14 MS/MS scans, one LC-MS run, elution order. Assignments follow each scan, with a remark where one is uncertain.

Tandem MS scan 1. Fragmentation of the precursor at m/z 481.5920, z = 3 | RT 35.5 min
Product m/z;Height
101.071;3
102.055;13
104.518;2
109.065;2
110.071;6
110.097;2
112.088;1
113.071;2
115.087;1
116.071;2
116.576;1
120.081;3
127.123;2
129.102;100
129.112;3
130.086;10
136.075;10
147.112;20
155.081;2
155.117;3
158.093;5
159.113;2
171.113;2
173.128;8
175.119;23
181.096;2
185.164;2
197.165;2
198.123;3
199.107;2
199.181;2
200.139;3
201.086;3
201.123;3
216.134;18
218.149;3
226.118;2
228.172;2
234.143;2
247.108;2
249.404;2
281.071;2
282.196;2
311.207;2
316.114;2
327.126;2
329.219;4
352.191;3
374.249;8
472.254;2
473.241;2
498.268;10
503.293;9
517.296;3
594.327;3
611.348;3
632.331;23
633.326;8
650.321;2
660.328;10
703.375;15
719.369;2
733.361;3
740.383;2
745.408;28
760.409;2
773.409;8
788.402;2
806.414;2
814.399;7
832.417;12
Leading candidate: [+26.0157]-KQQSLEAEEAKR - 0.30
Peak assignments: [(175.119, "y1"), (632.331, "y5"), (703.375, "y6"), (102.055, "imm(E)"), (832.417, "y7"), (498.268, "b4"), (503.293, "y4"), (374.249, "y3"), (814.399, "y7-H2O"), (158.093, "y1-NH3"), (611.348, "b5"), (101.071, "imm(Q)"), (129.112, "imm(R)"), (594.327, "b5-NH3"), (352.191, "y6²⁺"), (155.117, "b1"), (740.383, "b6"), (127.123, "a1"), (112.088, "imm(R-NH3)")]

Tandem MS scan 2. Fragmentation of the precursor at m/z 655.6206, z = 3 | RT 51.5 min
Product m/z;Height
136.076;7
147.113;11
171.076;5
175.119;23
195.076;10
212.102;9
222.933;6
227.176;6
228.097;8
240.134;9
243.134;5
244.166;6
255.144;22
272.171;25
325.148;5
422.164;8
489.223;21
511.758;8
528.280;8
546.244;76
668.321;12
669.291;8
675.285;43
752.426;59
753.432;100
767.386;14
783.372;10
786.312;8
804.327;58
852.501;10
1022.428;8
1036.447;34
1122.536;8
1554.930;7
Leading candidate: LQHSMAVSASM[+15.9949]EEGGC[+57.0215]PR picked at isotope +2 - 0.85
Peak assignments: [(546.244, "y5"), (804.327, "y7"), (675.285, "y6"), (272.171, "y2"), (175.119, "y1"), (255.144, "y2-NH3"), (489.223, "y4"), (767.386, "b7"), (668.321, "b6"), (786.312, "y7-H2O")]

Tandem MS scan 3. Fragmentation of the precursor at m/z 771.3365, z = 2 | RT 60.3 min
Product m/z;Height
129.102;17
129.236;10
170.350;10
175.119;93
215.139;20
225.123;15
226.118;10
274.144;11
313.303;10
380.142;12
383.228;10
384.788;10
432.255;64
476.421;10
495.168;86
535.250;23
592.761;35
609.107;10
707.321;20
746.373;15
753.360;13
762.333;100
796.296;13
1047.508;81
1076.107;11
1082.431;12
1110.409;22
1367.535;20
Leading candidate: ELDDATEANEGLSR and a sodium ion in place of a proton (+21.982 Da), position not fixed by the fragments - 0.40
Peak assignments: [(762.333, "p-H2O²⁺"), (175.119, "y1"), (495.168, "b4"), (1047.508, "y10"), (432.255, "y4"), (1110.409, "b10"), (1367.535, "b13"), (746.373, "y7"), (796.296, "b7"), (380.142, "b3")]

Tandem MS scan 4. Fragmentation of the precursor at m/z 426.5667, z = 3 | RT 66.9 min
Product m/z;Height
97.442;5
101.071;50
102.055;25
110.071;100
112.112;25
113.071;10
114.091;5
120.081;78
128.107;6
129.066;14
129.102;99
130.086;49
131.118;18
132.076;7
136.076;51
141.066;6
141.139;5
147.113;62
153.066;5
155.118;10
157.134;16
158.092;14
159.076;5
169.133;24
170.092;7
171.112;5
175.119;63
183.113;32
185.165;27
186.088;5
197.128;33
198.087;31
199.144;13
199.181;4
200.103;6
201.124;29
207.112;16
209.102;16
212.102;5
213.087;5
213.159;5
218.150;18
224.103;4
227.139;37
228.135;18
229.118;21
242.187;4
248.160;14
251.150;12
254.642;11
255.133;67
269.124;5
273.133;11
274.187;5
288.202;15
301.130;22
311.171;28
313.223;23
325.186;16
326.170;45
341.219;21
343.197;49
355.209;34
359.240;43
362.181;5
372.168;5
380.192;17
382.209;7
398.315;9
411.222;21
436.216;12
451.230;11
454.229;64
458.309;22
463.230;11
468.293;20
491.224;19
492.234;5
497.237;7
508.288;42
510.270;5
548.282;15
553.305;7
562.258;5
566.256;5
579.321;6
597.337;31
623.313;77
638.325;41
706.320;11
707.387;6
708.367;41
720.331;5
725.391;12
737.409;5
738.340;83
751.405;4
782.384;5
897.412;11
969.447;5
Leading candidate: [+26.0157]-LDAQVQELHAK - 0.90
Peak assignments: [(110.071, "imm(H)"), (129.102, "y1-H2O"), (255.133, "b2"), (454.229, "b4"), (147.113, "y1"), (101.071, "imm(Q)"), (130.086, "y1-NH3"), (326.170, "b3"), (708.367, "y6-NH3"), (227.139, "a2"), (355.209, "y3"), (597.337, "y5"), (201.124, "y2-NH3"), (102.055, "imm(E)"), (112.112, "a1"), (468.293, "y4"), (218.150, "y2"), (380.192, "int(ELH)"), (725.391, "y6"), (436.216, "b4-H2O"), (451.230, "int(ELHA)"), (707.387, "y6-H2O"), (579.321, "y5-H2O"), (362.181, "int(ELH-H2O)")]

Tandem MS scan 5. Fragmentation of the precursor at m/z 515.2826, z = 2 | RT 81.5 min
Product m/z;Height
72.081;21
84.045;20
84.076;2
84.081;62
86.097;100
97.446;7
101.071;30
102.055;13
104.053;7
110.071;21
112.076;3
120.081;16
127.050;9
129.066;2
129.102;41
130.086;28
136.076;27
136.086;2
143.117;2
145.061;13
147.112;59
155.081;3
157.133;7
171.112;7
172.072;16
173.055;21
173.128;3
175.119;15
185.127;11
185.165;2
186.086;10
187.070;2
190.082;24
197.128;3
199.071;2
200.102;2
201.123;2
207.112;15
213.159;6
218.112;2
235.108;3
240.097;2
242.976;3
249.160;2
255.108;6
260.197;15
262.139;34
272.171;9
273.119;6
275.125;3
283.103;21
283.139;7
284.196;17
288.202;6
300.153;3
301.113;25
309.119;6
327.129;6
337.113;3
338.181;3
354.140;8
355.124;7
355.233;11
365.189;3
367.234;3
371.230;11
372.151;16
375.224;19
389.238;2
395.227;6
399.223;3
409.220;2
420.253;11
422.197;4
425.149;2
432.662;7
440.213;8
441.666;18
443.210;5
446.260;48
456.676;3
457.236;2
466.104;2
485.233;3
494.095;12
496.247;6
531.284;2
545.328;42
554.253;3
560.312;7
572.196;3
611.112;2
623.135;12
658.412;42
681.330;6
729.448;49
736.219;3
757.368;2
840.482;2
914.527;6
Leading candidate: N[+0.9840]GQALVALDK - 0.99
Peak assignments: [(86.097, "imm(L/I)"), (84.081, "imm(K-NH3)"), (147.112, "y1"), (729.448, "y7"), (446.260, "y4"), (658.412, "y6"), (545.328, "y5"), (129.102, "y1-H2O"), (262.139, "y2"), (101.071, "imm(Q)"), (130.086, "y1-NH3"), (301.113, "b3"), (173.055, "b2"), (72.081, "imm(V)"), (283.103, "b3-H2O"), (84.045, "imm(Q-NH3)"), (375.224, "y3"), (284.196, "int(ALV)"), (372.151, "b4"), (145.061, "a2"), (185.127, "int(AL)"), (420.253, "y8-H2O²⁺"), (355.233, "int(ALVA)"), (186.086, "int(GQ)"), (354.140, "b4-H2O"), (355.124, "b4-NH3"), (157.133, "int(AL-CO)"), (171.112, "int(VA)"), (213.159, "int(LV)"), (914.527, "y9"), (273.119, "a3"), (300.153, "int(ALD)"), (485.233, "b5"), (399.223, "int(VALD)"), (185.165, "int(LV-CO)"), (457.236, "a5"), (200.102, "int(QA)"), (840.482, "y8-NH3"), (143.117, "int(VA-CO)")]

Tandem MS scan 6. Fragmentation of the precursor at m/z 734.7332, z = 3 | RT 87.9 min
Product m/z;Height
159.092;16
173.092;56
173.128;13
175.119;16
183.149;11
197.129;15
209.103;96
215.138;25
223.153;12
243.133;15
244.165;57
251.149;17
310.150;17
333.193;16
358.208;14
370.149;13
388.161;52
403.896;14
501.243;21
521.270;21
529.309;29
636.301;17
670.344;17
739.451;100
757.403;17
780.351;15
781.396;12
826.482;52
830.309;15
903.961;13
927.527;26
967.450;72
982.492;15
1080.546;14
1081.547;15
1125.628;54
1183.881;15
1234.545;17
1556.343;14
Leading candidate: TAFPSKLETTPTTSPLPERK picked at isotope +1 - 0.90
Peak assignments: [(739.451, "y6"), (173.092, "b2"), (1125.628, "y10"), (826.482, "y7"), (529.309, "y4"), (927.527, "y8")]

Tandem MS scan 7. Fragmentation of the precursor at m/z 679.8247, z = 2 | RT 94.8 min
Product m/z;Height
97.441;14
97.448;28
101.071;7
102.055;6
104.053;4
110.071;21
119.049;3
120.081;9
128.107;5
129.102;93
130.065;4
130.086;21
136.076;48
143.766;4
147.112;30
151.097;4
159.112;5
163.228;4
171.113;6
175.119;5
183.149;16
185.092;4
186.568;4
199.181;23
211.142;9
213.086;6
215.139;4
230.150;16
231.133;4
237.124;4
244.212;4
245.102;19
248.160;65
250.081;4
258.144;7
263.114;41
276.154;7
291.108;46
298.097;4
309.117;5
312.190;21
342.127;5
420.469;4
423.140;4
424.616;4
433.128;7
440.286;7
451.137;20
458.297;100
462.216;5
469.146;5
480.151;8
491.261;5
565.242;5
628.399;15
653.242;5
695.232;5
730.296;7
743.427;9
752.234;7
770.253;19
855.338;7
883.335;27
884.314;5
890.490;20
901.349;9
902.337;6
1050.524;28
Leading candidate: [+42.0106]-EHC[+57.0215]FDGIPITK - 0.70
Peak assignments: [(458.297, "y4"), (129.102, "y1-H2O"), (248.160, "y2"), (291.108, "b2-H2O"), (147.112, "y1"), (1050.524, "y9"), (883.335, "b7-H2O"), (110.071, "imm(H)"), (130.086, "y1-NH3"), (312.190, "int(PIT)"), (451.137, "b3-H2O"), (890.490, "y8"), (770.253, "b6-H2O"), (230.150, "y2-H2O"), (183.149, "int(IP-CO)"), (628.399, "y6"), (901.349, "b7"), (211.142, "int(IP)"), (120.081, "imm(F)"), (743.427, "y7"), (480.151, "int(C[+57.0215]FDG)"), (440.286, "y4-H2O"), (171.113, "int(GI)"), (102.055, "imm(E)"), (469.146, "b3"), (309.117, "b2"), (298.097, "int(HC[+57.0215])"), (215.139, "int(IT)"), (231.133, "y2-NH3")]

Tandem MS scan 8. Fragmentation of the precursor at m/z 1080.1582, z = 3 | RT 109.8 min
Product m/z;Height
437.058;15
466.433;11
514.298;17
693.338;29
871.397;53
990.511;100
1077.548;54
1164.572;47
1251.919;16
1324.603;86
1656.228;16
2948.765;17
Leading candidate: DMSSLHISPNSDTGLGDSVC[+57.0215]SSPSISSSTSPK picked at isotope +1 - 0.60
Peak assignments: [(990.511, "y10"), (1324.603, "y13"), (1077.548, "y11"), (871.397, "b8"), (1164.572, "y12"), (693.338, "y7")]

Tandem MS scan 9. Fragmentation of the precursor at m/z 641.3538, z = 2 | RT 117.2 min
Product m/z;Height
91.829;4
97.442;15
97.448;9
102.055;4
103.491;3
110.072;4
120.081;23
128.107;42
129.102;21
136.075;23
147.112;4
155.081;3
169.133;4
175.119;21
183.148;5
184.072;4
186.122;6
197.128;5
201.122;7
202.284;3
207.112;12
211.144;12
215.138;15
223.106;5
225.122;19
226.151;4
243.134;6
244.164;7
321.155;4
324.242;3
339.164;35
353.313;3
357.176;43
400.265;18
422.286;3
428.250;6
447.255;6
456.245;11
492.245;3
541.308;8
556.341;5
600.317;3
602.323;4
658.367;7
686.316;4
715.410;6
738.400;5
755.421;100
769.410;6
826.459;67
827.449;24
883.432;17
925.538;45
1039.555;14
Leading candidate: [+42.0106]-LSNVAPPC[+57.0215]ILR - 0.85
Peak assignments: [(755.421, "y6"), (826.459, "y7"), (357.176, "b3"), (128.107, "a1"), (339.164, "b3-H2O"), (175.119, "y1"), (225.122, "b2-H2O"), (215.138, "a2"), (456.245, "b4"), (658.367, "y5"), (243.134, "b2"), (428.250, "a4"), (738.400, "y6-NH3")]

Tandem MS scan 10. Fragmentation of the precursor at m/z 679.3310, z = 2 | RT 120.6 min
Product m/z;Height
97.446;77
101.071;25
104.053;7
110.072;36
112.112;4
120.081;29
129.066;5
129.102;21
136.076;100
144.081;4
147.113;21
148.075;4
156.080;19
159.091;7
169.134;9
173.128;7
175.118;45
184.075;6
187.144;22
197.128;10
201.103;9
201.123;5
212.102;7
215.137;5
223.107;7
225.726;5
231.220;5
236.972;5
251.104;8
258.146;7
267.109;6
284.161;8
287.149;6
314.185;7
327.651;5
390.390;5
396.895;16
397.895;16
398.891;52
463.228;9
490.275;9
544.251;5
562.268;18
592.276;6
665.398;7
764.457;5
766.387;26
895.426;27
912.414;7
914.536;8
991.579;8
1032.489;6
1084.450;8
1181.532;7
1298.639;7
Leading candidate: [+26.0157]-LGEHEFEALMR - 0.80
Peak assignments: [(175.118, "y1"), (110.072, "imm(H)"), (120.081, "imm(F)"), (895.426, "y7"), (766.387, "y6"), (197.128, "b2"), (169.134, "a2"), (463.228, "b4"), (490.275, "y4"), (104.053, "imm(M)"), (592.276, "b5"), (1032.489, "y8"), (112.112, "a1")]

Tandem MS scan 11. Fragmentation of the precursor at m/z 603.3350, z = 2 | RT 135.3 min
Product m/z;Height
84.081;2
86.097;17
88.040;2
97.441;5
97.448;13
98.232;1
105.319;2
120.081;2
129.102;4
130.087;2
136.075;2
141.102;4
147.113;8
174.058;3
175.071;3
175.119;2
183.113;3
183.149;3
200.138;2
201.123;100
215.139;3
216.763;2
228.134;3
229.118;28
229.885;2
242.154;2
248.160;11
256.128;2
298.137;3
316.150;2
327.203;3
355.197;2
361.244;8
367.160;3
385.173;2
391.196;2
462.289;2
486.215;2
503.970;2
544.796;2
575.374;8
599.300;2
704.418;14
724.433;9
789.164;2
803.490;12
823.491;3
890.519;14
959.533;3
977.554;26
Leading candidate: DLSSVQ[+0.9840]TLLTK - 0.99
Peak assignments: [(201.123, "a2"), (229.118, "b2"), (977.554, "y9"), (86.097, "imm(L/I)"), (704.418, "y6"), (890.519, "y8"), (803.490, "y7"), (248.160, "y2"), (361.244, "y3"), (575.374, "y5"), (147.113, "y1"), (129.102, "y1-H2O"), (959.533, "y9-H2O"), (215.139, "int(TL)"), (298.137, "b3-H2O"), (175.071, "int(SS)"), (385.173, "b4-H2O"), (316.150, "b3"), (130.087, "y1-NH3"), (84.081, "imm(K-NH3)"), (88.040, "a1")]

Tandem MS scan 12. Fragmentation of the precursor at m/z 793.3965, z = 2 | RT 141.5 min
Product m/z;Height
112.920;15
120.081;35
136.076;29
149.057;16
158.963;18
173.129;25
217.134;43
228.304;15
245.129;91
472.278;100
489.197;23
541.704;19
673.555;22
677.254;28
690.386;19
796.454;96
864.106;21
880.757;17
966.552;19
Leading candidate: [+26.0157]-FAEDMGIPQVPVEK - 0.40
Peak assignments: [(472.278, "y4"), (796.454, "y7"), (245.129, "b2"), (217.134, "a2"), (120.081, "imm(F)"), (677.254, "b6"), (489.197, "b4"), (966.552, "y9")]

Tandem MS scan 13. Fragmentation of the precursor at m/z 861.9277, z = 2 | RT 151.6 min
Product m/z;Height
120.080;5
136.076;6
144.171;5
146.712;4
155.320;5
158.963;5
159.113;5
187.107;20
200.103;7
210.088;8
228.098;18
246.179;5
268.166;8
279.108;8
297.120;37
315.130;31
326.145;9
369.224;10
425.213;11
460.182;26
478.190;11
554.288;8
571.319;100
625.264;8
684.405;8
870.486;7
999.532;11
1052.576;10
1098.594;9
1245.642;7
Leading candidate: [+26.0157]-NSSYFVEWIPNNVK - 0.90
Peak assignments: [(571.319, "y5"), (297.120, "b3-H2O"), (315.130, "b3"), (460.182, "b4-H2O"), (228.098, "b2"), (425.213, "int(PNNV)"), (478.190, "b4"), (999.532, "y8"), (1098.594, "y9"), (326.145, "int(PNN)"), (625.264, "b5"), (684.405, "y6"), (554.288, "y5-NH3"), (210.088, "b2-H2O"), (870.486, "y7"), (1245.642, "y10"), (200.103, "a2"), (136.076, "imm(Y)"), (246.179, "y2"), (120.080, "imm(F)")]

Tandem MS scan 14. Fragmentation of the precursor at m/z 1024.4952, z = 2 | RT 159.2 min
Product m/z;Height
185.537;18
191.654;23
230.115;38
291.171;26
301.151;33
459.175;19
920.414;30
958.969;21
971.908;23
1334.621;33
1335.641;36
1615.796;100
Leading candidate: QTAMPAISVLDLMQDEER picked at isotope +1 - 0.90
Peak assignments: [(1615.796, "y14"), (230.115, "b2"), (1334.621, "y11"), (301.151, "b3"), (920.414, "y7")]

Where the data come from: The sample material stems from Mus musculus. The study asks whether activated Gαo directly binds effector proteins in the brain. Gαo complexes were immunopurified from mouse brain lysates pretreated with GDP or GTPγS, with control IgG immunoprecipitations as negative controls, in triplicate, and analysed by LC-MS/MS to find proteins enriched with active Gαo. Experimental condition: material: whole brain lysate immunoprecipitate; treatment: control IgG IP; extract: gel plug in-gel tryptic digest. Protein digestion was performed with trypsin. Fragmentation was carried out by HCD, with Q Exactive Plus as the instrument.